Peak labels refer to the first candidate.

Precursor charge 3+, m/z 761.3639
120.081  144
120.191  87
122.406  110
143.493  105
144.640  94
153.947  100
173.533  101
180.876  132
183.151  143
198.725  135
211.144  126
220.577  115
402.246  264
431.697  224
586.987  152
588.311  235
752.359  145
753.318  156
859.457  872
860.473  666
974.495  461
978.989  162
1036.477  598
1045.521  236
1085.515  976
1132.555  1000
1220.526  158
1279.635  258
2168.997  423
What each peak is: 120.08 [immonium F], 183.15 [a_2], 211.14 [b_2], 402.25 [y_3], 588.31 [y_5], 859.46 [y_8], 974.50 [y_9], 1036.48 [y_20++], 1045.52 [y_10], 1132.56 [y_11], 1279.64 [y_12], 2169.00 [y_21]
What it could be:
#1 LPDGSSHTAHFSADGTLADVQR (0.90)
Calculated monoisotopic mass: 2281.0723 Da | Intensity explained: 57% | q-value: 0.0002 | Protein: UBX domain-containing protein 4 (LOC113504322, A0A7E5WNQ9) | Position in protein: 367-388

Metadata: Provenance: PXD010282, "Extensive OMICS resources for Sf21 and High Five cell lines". The study covers Spodoptera frugiperda and Trichoplusia ni. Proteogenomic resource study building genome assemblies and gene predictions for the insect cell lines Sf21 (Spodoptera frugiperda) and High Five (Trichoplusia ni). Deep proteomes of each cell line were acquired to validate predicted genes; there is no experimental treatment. Sample conditions: strain: High Five; material: cells; extract: tryptic peptides, high pH reversed-phase prefractionated; method: MaxQuant Andromeda peak list, HCD FTMS. For digestion, trypsin was used. These are deconvoluted peaks, so an ion of higher charge, the precursor included, can appear at its 1+ m/z.